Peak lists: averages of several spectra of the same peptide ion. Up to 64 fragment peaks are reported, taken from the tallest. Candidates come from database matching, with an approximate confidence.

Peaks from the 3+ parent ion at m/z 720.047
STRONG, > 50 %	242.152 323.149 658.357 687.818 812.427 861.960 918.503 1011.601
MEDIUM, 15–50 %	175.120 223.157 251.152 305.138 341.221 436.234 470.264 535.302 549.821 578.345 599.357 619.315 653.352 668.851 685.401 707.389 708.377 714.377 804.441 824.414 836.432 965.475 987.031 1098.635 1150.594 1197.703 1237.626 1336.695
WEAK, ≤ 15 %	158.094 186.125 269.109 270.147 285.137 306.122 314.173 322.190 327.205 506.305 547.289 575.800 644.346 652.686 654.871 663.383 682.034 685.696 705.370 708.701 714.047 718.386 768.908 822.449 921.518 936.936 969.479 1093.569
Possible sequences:
1) NAHLVSTVVSGKEEEGAKFR (0.99)
Order not shown by the fragments: G16-K18
Fragment ions:
- y1, 175.120
- y2, 322.190
- y5, 578.345
- y6, 707.389
- y7, 836.432
- y8, 965.475
- y9, 1093.569
- y9 2+, 547.289
- y10, 1150.594
- y10 2+, 575.800
- y11, 1237.626
- y11 2+, 619.315
- y12, 1336.695
- y12 2+, 668.851
- y13 2+, 718.386
- y14 2+, 768.908
- y15 2+, 812.427
- y16 2+, 861.960
- y17 2+, 918.503
- y18 2+, 987.031
- y18 3+, 658.357
- y19 3+, 682.034
- b3, 323.149
- b4, 436.234
- b5, 535.302
- b8, 822.449
- b9, 921.518
- b3-H2O, 305.138
- b3-NH3, 306.122
- b7-H2O, 705.370
- b8-H2O, 804.441
- b13-NH3 2+, 653.352
- a2, 158.094
- parent-H2O 3+, 714.047
- parent-NH3 3+, 714.377
- internal GK, 186.125
- internal HL-CO, 223.157
- internal HL, 251.152

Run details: Sample origin: Escherichia coli. Spectra were acquired by HCD fragmentation.